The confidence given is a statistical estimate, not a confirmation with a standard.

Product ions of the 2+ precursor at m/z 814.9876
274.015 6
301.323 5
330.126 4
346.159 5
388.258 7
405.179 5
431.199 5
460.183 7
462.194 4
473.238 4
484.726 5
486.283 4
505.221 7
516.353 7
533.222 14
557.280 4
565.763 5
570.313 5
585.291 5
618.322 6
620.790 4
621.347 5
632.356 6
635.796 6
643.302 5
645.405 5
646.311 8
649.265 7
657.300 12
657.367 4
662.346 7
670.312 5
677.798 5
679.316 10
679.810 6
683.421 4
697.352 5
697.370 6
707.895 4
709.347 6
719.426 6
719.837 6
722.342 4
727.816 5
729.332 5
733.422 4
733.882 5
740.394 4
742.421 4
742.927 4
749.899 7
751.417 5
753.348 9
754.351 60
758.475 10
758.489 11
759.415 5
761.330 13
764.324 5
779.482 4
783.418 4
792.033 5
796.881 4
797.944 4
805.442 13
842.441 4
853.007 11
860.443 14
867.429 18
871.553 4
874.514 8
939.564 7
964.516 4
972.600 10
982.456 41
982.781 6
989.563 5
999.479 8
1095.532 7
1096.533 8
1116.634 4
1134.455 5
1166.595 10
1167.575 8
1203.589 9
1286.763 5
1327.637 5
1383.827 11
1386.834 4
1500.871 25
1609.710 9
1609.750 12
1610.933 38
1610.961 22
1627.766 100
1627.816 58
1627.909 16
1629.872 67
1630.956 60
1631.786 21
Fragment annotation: 388.258 = y4; 516.353 = y5; 645.405 = y6; 758.475 = y7; 871.553 = y8; 972.600 = y9; 1386.834 = y13; 1500.871 = y14; 473.238 = b4; 657.367 = b6; 621.347 = b11^2; 742.421 = y14-NH3^2; 740.394 = b7-H2O; 733.422 = b14-NH3^2; 742.927 = y14-NH3^2+i
Matches:
  KNTEALTIIEKGLAK, probability 0.90
PTMs: none | Chemical formula: C72H129N19O23 | Error: +6.0 ppm | Matched intensity: 9% | Cleavages seen: 9 of 14 | Observed mass: 1627.961 Da | Order taken from the database: T3-E4, A5-L6, G12-K15

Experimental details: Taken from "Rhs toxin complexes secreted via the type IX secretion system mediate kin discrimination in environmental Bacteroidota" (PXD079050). The sample was prepared from Chryseobacterium nematophagum. Sample conditions: material: culture supernatant (secreted proteins); time: overnight culture; extract: TCA precipitation. Proteins were subjected to digestion with trypsin. For these measurements the instrument was timsTOF HT.